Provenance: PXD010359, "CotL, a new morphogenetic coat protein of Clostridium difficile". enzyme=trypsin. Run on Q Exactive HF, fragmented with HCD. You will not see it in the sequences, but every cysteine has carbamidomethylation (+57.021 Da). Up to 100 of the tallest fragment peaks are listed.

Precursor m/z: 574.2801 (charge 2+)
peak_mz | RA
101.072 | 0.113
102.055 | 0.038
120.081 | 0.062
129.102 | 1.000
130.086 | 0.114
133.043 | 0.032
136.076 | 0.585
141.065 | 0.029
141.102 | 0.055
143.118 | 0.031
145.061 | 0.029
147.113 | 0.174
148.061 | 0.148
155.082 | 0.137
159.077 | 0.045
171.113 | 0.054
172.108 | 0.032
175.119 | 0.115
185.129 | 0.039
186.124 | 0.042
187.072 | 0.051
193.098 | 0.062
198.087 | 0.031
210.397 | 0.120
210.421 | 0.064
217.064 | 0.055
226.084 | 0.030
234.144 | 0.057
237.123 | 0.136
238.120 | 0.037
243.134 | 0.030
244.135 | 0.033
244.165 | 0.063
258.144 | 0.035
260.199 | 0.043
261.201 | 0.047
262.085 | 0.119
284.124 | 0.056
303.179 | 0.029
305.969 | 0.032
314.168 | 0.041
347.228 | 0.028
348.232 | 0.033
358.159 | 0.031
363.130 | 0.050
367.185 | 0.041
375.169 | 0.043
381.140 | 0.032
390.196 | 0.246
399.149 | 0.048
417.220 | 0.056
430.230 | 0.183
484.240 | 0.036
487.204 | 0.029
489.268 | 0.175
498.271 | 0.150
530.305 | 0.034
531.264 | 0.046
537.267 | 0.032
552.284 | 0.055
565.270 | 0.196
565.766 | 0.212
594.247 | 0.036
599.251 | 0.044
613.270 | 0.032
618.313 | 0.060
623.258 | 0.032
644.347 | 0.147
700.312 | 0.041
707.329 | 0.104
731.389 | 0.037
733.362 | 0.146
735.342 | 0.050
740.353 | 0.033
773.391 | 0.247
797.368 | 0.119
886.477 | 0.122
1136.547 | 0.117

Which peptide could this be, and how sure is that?
M(+15.99)NLENINQR - very high

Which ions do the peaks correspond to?
101.072 is immonium Q, 102.055 is immonium E, 175.119 is y1, 198.087 is b2-CH4SO, 262.085 is b2, 303.179 is y2, 314.168 is y5-NH3 2+, 375.169 is b3, 417.220 is y3, 530.305 is y4, 565.270 is p-H2O 2+, 565.766 is p-NH3 2+, 644.347 is y5, 773.391 is y6, 886.477 is y7

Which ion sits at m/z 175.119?
m/z 175.119: y1, the last residue (R), charge 1+.

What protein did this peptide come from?
bis(5'-nucleosyl)-tetraphosphatase (symmetrical) (CD630_25230, Q182K9), residues 1 to 9.